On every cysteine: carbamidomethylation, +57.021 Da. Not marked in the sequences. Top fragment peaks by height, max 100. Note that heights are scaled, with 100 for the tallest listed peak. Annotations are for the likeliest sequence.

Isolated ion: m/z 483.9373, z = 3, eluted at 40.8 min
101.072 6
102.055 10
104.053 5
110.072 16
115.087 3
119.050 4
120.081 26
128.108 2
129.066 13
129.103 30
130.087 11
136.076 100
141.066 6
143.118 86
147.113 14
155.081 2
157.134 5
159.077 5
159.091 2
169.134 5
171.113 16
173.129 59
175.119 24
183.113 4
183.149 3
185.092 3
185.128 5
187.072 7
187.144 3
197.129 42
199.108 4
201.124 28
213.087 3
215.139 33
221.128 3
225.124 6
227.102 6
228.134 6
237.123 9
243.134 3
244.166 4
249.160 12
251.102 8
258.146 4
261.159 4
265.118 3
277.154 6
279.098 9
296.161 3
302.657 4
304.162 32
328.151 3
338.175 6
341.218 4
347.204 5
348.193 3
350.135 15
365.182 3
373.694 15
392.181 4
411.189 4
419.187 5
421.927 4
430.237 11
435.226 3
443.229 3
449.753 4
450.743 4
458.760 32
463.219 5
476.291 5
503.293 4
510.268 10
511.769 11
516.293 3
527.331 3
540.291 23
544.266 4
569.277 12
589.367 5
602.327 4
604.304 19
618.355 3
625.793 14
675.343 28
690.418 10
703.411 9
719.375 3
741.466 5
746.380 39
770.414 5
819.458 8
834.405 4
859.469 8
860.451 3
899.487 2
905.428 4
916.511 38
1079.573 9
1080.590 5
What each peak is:
| m/z | ion |
|---|---|
| 147.113 | y1 |
| 589.367 | y5 |
| 690.418 | y6 |
| 819.458 | y7 |
| 916.511 | y8 |
| 458.760 | y8^2 |
| 1079.573 | y9 |
| 540.291 | y9^2 |
| 171.113 | b2 |
| 258.146 | b3 |
| 129.103 | y1-H2O |
| 130.087 | y1-NH3 |
| 899.487 | y8-NH3 |
| 449.753 | y8-H2O^2 |
| 143.118 | a2 |
| 328.151 | int. PET |
| 102.055 | immonium E |
| 136.076 | immonium Y |
Ranking:
#1 GISIYPETLSNKK [99%]
Modifications: none | Share of listed intensity explained: 35% | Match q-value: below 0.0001 | Observed mass: 1448.790 Da | Order not shown by the fragments: G1-I2, L9-K12

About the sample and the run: The study covers Homo sapiens and Mus musculus. Recorded for this sample: strain: hiPSC-derived induced neurons; material: induced neurons; time: 3 weeks; extract: postsynaptic density fraction. The proteins underwent trypsin digestion. Spectra from Q Exactive, fragmentation method HCD.